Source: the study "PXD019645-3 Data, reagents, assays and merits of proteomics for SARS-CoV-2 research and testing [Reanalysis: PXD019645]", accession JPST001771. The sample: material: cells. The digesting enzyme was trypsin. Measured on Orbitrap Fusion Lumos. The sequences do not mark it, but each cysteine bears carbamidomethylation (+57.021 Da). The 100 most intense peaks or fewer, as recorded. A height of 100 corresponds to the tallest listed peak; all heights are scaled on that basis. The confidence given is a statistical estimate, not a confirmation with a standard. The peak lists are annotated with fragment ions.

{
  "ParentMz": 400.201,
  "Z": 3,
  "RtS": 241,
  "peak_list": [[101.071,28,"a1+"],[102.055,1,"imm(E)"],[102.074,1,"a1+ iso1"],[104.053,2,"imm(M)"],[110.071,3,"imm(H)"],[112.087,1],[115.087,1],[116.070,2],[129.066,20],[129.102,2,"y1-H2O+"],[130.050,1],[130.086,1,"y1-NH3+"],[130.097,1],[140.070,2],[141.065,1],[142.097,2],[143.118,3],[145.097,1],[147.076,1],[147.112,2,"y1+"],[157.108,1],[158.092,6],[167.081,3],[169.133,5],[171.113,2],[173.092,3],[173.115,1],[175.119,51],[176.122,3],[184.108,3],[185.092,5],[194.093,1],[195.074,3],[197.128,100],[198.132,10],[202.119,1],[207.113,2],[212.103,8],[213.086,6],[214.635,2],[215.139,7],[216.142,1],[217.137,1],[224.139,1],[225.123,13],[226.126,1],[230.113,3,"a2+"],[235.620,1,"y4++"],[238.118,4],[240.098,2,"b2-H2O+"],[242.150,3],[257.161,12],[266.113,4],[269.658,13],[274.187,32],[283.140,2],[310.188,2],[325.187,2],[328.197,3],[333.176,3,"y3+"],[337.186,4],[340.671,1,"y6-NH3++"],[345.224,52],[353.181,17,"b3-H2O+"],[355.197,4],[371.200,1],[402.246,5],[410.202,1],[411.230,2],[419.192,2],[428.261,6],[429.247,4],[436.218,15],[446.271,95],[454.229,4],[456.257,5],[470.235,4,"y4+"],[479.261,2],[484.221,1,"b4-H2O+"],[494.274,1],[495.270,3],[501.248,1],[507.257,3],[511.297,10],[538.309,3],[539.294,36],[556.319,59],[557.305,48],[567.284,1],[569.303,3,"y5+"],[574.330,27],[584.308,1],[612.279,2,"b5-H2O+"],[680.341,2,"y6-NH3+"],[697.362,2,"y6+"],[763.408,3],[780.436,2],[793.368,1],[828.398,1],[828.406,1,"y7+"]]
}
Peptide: QELMQVHGEK (confidence 85%); QLEMQVHGEK (confidence 5%)
Calculated monoisotopic mass: 1197.5812 Da
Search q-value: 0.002